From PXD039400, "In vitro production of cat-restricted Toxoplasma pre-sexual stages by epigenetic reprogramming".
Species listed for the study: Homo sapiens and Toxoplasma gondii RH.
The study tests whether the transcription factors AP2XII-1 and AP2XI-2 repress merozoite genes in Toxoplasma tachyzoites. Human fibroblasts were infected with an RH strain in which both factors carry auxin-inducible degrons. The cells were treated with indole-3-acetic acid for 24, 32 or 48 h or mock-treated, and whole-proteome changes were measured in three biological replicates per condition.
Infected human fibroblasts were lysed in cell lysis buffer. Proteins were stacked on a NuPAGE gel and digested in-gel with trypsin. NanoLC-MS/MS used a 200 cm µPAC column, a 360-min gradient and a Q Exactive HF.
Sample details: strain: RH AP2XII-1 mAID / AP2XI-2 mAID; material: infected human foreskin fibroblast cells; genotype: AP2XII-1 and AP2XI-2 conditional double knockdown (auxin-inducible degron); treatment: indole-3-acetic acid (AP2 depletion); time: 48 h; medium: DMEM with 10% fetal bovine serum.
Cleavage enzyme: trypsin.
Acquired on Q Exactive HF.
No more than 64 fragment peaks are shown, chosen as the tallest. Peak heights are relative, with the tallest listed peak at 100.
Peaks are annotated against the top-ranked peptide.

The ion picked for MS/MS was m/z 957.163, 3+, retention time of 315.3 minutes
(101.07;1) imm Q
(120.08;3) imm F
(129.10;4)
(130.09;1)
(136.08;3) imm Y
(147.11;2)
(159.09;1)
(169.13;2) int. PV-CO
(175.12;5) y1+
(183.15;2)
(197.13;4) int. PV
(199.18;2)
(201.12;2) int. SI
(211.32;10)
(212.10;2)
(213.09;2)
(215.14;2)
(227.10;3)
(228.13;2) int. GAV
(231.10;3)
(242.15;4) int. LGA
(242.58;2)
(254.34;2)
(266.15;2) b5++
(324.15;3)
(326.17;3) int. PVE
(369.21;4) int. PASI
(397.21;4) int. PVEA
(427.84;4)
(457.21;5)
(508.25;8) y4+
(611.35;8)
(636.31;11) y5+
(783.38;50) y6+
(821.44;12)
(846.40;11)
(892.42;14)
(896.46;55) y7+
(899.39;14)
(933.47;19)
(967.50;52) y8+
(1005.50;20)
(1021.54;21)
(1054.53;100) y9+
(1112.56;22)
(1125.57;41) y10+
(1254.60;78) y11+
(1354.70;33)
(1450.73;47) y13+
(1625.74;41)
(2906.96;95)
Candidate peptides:
#1 AKYPASILGAVSSSSPVEASALFQAFDR (probable)
Modifications: none
Molecular formula: C129H201N33O41
Monoisotopic mass: 2868.4658 Da
Backbone bonds with an ion: 11 of 27
Species: Toxoplasma gondii
Order not fixed by the main ion series: A1-A5, S6-S15, P16-V17, A25-D27